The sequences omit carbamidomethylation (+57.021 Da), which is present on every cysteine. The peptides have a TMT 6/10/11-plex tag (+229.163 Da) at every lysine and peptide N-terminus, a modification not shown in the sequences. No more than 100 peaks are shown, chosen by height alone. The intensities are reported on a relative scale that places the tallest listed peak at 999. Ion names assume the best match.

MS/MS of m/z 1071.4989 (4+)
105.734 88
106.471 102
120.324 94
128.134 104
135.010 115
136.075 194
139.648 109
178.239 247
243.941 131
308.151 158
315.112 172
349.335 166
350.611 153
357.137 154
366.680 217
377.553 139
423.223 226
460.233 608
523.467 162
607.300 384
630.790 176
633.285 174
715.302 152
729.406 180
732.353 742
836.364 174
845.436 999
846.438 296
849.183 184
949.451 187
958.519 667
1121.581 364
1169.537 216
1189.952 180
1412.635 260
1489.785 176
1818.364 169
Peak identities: {"845.436": "b6", "732.353": "b5", "958.519": "b7", "460.233": "y4", "607.300": "y5", "1121.581": "b8", "846.438": "b6 13C", "1169.537": "y10", "136.075": "immonium Y", "949.451": "y8", "836.364": "y7", "633.285": "b4", "128.134": "reporter ion"}
Top candidate: DCAGVILYSAECATQVALDGIQCFGANGYINDFPMGR (prob. 90%)
Mods: only the fixed ones
Formula: C182[13C]4H285N48[15N]O59S4
Calculated monoisotopic mass: 4281.9795 Da
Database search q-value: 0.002
Source protein: Isovaleryl-CoA dehydrogenase, mitochondrial (IVD, A0ABI7Y7Z3)
Protein positions: 362-398
Residues the ladder does not order: D1-G4, S9-N27, G28-Y29, N31-D32, P34-R37

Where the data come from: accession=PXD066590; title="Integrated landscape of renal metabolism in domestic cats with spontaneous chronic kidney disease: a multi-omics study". Sample species: Felis catus. The digestion used trypsin. Instrument of acquisition: Orbitrap Fusion Lumos.